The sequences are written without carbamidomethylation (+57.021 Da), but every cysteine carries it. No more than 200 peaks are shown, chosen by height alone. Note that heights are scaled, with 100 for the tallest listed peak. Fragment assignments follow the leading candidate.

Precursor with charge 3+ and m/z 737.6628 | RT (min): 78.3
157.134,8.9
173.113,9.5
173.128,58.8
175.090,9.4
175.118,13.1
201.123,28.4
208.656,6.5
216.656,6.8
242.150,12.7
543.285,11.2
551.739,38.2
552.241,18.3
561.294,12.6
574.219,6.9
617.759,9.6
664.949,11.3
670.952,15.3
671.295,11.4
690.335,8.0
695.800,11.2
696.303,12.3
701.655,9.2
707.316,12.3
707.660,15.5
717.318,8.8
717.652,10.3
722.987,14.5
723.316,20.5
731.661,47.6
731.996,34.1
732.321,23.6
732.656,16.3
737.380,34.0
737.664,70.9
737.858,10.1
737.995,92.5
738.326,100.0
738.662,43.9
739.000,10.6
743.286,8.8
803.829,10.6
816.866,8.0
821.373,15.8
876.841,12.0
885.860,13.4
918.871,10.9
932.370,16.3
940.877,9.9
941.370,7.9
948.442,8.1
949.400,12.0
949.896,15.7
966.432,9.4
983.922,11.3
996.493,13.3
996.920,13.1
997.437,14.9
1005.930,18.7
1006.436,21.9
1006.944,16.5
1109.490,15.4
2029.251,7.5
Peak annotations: {"173.128": "a2", "175.118": "y1", "201.123": "b2", "242.150": "IQ internal", "543.285": "y5-H2O", "561.294": "y5", "670.952": "y17(3+)", "690.335": "y6", "695.800": "b12(2+)", "696.303": "b12(2+) iso1", "731.661": "p-H2O(3+)", "731.996": "p-H2O(3+) iso1", "737.664": "p(3+)", "737.995": "p(3+) iso1", "738.326": "p(3+) iso2", "738.662": "p(3+) iso3", "803.829": "y14(2+)", "821.373": "y7", "876.841": "y15-NH3(2+)", "918.871": "b16(2+)", "940.877": "y16-NH3(2+)", "949.400": "y16(2+)", "949.896": "y16(2+) iso1", "996.920": "y17-H2O(2+)", "997.437": "y17-NH3(2+)", "1005.930": "y17(2+)", "1006.436": "y17(2+) iso1", "1006.944": "y17(2+) iso2", "1109.490": "y9"}
Top hit: SIIQYTGVSDCKMEEGSLR with a calcium ion in place of two protons (+37.947 Da) (unlocalised) [0.90]
Source protein: Aspartyl/glutamyl-tRNA(Asn/Gln) amidotransferase subunit B (gatB, A0ABM5LTF7) | Organism: Bacillus atrophaeus | Observed mass: 2209.967 Da

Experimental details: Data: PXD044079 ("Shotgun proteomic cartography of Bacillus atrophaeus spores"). The sample material stems from Bacillus atrophaeus ATCC 9372. Sample details: strain: ATCC 9372; material: spores; extract: SDS-PAGE single band, trypsin digest. Cleavage enzyme: trypsin. The instrument was Q Exactive HF.